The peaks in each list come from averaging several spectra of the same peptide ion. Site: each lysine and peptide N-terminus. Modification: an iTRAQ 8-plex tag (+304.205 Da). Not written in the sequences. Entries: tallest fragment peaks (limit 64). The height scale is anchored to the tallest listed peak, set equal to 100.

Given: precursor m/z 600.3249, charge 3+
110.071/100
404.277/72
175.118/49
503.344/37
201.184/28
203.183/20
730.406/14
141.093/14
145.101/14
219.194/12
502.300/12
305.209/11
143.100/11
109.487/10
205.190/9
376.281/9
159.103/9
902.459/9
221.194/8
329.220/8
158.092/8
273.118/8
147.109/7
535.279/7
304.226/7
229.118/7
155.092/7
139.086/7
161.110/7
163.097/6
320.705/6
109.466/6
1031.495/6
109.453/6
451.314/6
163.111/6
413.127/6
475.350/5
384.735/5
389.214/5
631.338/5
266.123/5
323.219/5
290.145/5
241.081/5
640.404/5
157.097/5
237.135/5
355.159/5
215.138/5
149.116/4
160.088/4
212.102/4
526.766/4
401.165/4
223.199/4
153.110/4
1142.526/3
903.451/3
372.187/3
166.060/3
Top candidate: VVHQEGDVEIVDR
Confidence: 0.99
Lower-ranked matches: none close
Modifications: only the fixed ones
Share of listed intensity explained: 61%
Cleavages seen: 11 of 12
Order not shown by the fragments: G6-D7
Peak annotations:
immonium H	110.071
y1-NH3+	158.092
y1+	175.118
VE internal	229.118
VH internal	237.135
HQ internal	266.123
y2-NH3+	273.118
y2+	290.145
tag ion	305.209
b3++	320.705
y3-NH3+	372.187
a1+	376.281
b4++	384.735
y3+	389.214
EGDV internal	401.165
b1+	404.277
a2+	475.350
y4+	502.300
b2+	503.344
b7-NH3++	526.766
b7++	535.279
y5+	631.338
b3+	640.404
y6+	730.406
y8+	902.459
y8+ 13C	903.451
y9+	1031.495
y10-NH3+	1142.526

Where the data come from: The specimen is from Arabidopsis thaliana. Fragmentation type: HCD.